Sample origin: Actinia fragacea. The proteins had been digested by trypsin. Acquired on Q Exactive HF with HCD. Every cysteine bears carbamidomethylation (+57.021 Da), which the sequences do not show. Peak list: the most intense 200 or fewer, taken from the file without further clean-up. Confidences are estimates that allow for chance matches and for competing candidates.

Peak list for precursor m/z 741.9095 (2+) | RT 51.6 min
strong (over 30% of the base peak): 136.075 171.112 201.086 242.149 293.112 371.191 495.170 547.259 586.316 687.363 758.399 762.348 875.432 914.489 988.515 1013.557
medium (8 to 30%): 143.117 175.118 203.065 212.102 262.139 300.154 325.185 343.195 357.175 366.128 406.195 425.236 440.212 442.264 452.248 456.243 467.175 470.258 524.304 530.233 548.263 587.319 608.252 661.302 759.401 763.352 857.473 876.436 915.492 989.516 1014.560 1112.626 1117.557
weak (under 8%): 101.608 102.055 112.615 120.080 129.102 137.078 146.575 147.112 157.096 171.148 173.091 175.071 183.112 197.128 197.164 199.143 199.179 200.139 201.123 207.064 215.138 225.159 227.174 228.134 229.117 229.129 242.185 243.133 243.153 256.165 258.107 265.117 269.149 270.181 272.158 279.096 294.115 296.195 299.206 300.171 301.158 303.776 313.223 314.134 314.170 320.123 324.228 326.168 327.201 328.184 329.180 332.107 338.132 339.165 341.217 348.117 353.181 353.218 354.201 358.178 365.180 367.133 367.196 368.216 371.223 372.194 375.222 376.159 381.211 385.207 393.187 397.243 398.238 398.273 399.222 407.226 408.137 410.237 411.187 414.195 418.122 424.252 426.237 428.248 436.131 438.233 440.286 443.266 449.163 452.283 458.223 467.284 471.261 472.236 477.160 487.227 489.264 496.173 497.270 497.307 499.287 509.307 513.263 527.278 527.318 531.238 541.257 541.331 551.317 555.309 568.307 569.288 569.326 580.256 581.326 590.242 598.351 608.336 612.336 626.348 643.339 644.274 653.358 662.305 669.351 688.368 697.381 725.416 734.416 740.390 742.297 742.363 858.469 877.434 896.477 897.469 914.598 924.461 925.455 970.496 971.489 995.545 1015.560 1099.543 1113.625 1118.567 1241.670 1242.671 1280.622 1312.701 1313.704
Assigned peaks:
914.489: y(9)
586.316: y(5)
1013.557: y(10)
758.399: y(7)
201.086: internal AE
371.191: b(4)
242.149: b(3)
687.363: y(6)
171.112: b(2)
300.154: internal AEV
915.492: y(9) iso1
470.258: b(5)
1014.560: y(10) iso1
143.117: a(2)
442.264: a(5)
1112.626: y(11)
440.212: internal PNID
857.473: y(8)
587.319: y(5) iso1
262.139: y(2)
212.102: internal PN
343.195: a(4)
325.185: internal PNI
759.401: y(7) iso1
452.248: b(5)-H2O
229.117: internal EV
626.348: b(7)
1113.625: y(11) iso1
568.307: y(5)-H2O
375.222: y(3)
896.477: y(9)-H2O
688.368: y(6) iso1
1241.670: y(12)
995.545: y(10)-H2O
569.288: y(5)-NH3
201.123: internal EV-CO
541.331: a(6)
147.112: y(1)
171.148: internal VV-CO
256.165: internal VVG
399.222: internal AEVV
173.091: internal AT
471.261: b(5) iso1
598.351: a(7)
327.201: internal VGVA
1312.701: y(13)
329.180: internal GVAT
569.326: b(6)
669.351: y(6)-H2O
314.170: internal IAE
129.102: y(1)-H2O
199.143: internal VV
372.194: b(4) iso1
489.264: y(4)
228.134: internal NI
272.158: internal VAT
353.181: b(4)-H2O
385.207: internal EVVG
608.336: b(7)-H2O
328.184: internal EVV
897.469: y(9)-NH3
1242.671: y(12) iso1
157.096: internal VG
725.416: b(8)
301.158: internal AEV iso1
1313.704: y(13) iso1
200.139: internal NI-CO
612.336: y(12)-H2O++
1015.560: y(10) iso2
443.266: a(5) iso1
102.055: immonium E
243.153: b(3) iso1
472.236: y(4)-NH3
551.317: b(6)-H2O
Potential peptides: {"GIAEVVGVATPNIDK": "very strong"}
Formula: C65H111N17O22; Calculated monoisotopic mass: 1481.8090 Da; Precursor error: -3.0 ppm; Matched intensity: 52%; Cleavages seen: 13 of 14; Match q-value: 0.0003; Precursor neutral mass: 1481.804 Da